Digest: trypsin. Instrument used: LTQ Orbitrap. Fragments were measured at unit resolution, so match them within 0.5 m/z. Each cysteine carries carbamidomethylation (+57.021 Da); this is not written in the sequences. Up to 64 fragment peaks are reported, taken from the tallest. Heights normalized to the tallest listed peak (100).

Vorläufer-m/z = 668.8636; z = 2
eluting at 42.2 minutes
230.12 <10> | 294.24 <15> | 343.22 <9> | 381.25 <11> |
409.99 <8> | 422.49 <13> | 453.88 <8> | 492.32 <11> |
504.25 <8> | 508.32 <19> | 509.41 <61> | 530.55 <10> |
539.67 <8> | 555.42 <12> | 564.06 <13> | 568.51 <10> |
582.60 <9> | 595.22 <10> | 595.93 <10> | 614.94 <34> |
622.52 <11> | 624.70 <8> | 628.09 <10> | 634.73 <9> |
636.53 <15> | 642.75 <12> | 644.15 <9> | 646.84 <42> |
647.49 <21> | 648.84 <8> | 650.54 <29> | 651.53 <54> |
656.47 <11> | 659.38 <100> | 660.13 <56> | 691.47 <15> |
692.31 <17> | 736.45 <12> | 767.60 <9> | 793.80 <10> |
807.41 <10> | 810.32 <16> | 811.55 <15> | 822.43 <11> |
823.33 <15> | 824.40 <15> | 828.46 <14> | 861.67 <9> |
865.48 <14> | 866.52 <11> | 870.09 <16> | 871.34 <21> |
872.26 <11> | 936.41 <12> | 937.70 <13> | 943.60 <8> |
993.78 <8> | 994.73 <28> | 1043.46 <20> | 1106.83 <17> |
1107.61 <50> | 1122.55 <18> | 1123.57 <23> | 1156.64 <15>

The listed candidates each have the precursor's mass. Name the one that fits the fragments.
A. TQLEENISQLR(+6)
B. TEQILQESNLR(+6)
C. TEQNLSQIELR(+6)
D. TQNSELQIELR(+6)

Pick A, TQLEENISQLR(+6). Number of matched b and y ions: 13 for A, 6 for B, 4 for C and 7 for D.

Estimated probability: 0.99
Annotated peaks: y2 at 294.24, y4 at 509.41, y5 at 622.52, y6 at 736.45, y7 at 865.48, y9 at 1107.61, b2 at 230.12, b3 at 343.22, b7 at 828.46, b9 at 1043.46, b10 at 1156.64, y4-17 at 492.32, p-18(2+) at 659.38